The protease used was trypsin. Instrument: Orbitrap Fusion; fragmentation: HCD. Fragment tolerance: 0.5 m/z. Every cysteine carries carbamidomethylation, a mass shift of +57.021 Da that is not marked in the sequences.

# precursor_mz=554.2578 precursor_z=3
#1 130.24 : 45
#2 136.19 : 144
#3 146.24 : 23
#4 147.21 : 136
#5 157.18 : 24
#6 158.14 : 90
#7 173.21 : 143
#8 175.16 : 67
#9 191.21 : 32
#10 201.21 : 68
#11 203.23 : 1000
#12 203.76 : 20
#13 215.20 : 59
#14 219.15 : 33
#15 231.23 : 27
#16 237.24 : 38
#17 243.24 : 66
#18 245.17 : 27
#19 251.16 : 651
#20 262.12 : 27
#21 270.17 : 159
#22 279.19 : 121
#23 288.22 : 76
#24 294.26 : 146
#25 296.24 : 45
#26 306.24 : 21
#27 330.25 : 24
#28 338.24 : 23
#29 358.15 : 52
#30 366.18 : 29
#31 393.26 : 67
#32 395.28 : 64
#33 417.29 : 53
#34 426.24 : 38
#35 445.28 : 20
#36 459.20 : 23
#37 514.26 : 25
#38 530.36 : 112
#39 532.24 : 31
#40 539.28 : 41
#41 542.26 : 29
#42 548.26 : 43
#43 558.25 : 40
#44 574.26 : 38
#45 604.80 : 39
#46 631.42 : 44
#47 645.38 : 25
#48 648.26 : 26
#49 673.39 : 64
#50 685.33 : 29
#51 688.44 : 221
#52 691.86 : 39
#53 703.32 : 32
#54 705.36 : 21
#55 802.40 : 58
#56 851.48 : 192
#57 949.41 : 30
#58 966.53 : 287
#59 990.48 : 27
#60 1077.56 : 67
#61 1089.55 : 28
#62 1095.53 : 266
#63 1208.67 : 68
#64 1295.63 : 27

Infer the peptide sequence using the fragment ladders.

The precursor, m/z 554.2578 with charge state 3+, has neutral mass 1659.752 Da.

y series (read from the C-terminus; start 19.018, water plus a proton):
y1 147.21: +128.19 = K/Q
y2 294.26: +147.05 = F
y3 393.26: +99.00 = V
y4 530.36: +137.10 = H
y5 631.42: +101.06 = T
y6 688.44: +57.02 = G
y7 851.48: +163.04 = Y
y8 966.53: +115.05 = D
y9 1095.53: +129.00 = E
y10 1208.67: +113.14 = L/I
y11 1295.63: +86.96 = S
The whole peptide (MH+) lies 365.13 above the last y ion, matching an open gap

b ladder as read from the N-terminus, with a proton (1.007) as the base:
b2 279.19: +278.18 = a gap that could be D + Y, or F + M, or M + M(+15.99)
b3 366.18: +86.99 = S

These steps get as far as <gap 278.18>SSLEDYGTHVF(K/Q), leaving the gaps open. Leu and Ile weigh the same, so both are written L.

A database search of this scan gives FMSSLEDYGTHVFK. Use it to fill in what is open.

278.18 = FM (calculated 278.109)
Peptide mass: 1659.760 Da (calculated).

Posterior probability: 99%
Matched peaks:
y1+: 147.21
y2+: 294.26
y3+: 393.26
y4+: 530.36
y5+: 631.42
y6+: 688.44
y7+: 851.48
y7++: 426.24
y8+: 966.53
y9+: 1095.53
y10+: 1208.67
y10++: 604.80
y11+: 1295.63
y12++: 691.86
b2+: 279.19
b3+: 366.18
y9-H2O+: 1077.56
a2+: 251.16
a3+: 338.24
imm. Y: 136.19